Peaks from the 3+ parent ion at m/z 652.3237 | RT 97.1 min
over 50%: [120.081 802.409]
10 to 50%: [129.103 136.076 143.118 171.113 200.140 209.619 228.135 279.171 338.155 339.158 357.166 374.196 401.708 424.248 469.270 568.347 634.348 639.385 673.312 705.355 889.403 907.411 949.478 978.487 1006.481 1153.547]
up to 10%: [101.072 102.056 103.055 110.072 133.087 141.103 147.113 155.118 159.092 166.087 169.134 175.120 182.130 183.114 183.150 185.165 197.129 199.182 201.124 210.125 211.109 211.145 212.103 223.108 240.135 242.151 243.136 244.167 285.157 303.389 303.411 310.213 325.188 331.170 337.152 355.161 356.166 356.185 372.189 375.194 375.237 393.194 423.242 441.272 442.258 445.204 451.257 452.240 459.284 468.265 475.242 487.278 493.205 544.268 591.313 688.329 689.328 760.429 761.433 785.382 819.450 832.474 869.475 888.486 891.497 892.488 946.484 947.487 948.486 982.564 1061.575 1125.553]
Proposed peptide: RMQQEFSVFPNSETVR (almost certain)
Elemental formula: C84H131N25O27S
Calculated mass: 1953.9367 Da
Mass error: +6.4 ppm
Share of listed intensity explained: 39%
Cleavages seen: 9 of 15
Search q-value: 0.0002
Residues whose order the peaks leave open: R1-Q4, F6-S7, S12-E13, T14-V15
Ion assignments: [(101.072, "imm. Q"), (102.056, "imm. E"), (120.081, "imm. F"), (175.120, "y1"), (375.237, "y3"), (393.194, "y7-NH3 2+"), (401.708, "y7 2+"), (445.204, "b7-H2O 2+"), (475.242, "y8 2+"), (544.268, "b4"), (591.313, "y5"), (673.312, "b5"), (688.329, "y6-NH3"), (705.355, "y6"), (785.382, "y7-NH3"), (802.409, "y7"), (889.403, "b7-H2O"), (907.411, "b7"), (949.478, "y8"), (978.487, "a8"), (1006.481, "b8"), (1125.553, "a9"), (1153.547, "b9")]

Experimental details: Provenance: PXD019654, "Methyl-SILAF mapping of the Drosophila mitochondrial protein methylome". Sample organism: Drosophila melanogaster. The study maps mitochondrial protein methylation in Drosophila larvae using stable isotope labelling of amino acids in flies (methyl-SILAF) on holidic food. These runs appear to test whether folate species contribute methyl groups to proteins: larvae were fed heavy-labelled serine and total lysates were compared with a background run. Digestion was done with trypsin. Fragmentation mode: HCD.